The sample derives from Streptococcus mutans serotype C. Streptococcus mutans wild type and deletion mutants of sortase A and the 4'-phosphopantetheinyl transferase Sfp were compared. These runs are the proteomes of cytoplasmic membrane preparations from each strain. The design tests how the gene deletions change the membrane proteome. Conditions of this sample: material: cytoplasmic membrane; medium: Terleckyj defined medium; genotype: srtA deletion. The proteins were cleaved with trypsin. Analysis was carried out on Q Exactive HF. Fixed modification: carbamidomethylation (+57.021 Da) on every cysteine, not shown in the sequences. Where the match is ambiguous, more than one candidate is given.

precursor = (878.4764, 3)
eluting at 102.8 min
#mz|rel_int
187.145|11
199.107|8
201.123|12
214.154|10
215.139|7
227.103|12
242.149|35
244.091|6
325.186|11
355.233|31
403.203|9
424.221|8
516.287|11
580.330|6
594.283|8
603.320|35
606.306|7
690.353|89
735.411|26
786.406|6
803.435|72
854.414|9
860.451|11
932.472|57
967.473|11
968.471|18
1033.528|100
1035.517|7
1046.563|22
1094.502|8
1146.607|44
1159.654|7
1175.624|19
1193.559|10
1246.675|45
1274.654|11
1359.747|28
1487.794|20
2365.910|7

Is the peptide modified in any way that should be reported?
The answer is no.

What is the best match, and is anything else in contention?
{"SLGGAVLHPTIEALQLTEISSLNNR": "99%"}

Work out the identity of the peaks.
187.145: internal TI-CO
199.107: internal PT
201.123: b2
214.154: internal LQ-CO
215.139: internal TI
242.149: internal LQ
355.233: internal LQL
403.203: y3
516.287: y4
603.320: y5
690.353: y6
735.411: b8
786.406: y7-NH3
803.435: y7
932.472: y8
1033.528: y9
1146.607: y10
1175.624: b12
1246.675: b13
1274.654: y11
1359.747: b14
1487.794: b15

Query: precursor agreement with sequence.
That is an error of -4.2 ppm, since the calculated m/z is 878.4801.